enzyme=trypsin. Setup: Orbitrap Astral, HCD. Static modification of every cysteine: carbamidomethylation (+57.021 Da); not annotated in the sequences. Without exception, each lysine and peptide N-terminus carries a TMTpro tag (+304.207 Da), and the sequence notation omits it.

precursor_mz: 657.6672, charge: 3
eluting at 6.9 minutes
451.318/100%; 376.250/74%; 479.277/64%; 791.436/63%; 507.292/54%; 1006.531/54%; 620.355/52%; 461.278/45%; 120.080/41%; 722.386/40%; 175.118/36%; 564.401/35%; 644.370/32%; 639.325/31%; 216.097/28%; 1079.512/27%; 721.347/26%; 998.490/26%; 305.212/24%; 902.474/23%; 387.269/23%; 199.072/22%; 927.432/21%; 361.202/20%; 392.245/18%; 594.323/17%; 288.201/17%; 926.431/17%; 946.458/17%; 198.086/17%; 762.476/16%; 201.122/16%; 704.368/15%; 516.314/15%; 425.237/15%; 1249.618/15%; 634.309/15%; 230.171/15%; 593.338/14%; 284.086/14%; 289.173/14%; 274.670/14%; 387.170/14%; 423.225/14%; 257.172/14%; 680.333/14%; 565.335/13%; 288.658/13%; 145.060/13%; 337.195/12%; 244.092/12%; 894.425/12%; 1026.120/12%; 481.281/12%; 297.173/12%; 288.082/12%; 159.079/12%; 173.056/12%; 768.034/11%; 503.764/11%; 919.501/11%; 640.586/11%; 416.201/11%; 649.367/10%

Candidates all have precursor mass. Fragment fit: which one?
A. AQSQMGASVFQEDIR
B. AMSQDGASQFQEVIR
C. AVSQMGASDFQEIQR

B: AMSQDGASQFQEVIR.

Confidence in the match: 99%
Ion assignments: 120.080 [imm F], 175.118 [y1], 198.086 [int. GAS-H2O], 216.097 [int. GAS], 244.092 [int. DGA], 288.201 [y2], 305.212 [whole tag], 376.250 [b1], 387.269 [y3], 503.764 [y8++], 507.292 [b2], 516.314 [y4], 594.323 [b3], 644.370 [y5], 680.333 [y12-H2O++], 704.368 [b4-H2O], 722.386 [b4], 791.436 [y6], 894.425 [b6], 902.474 [y7-NH3], 919.501 [y7], 1006.531 [y8], 1249.618 [y11]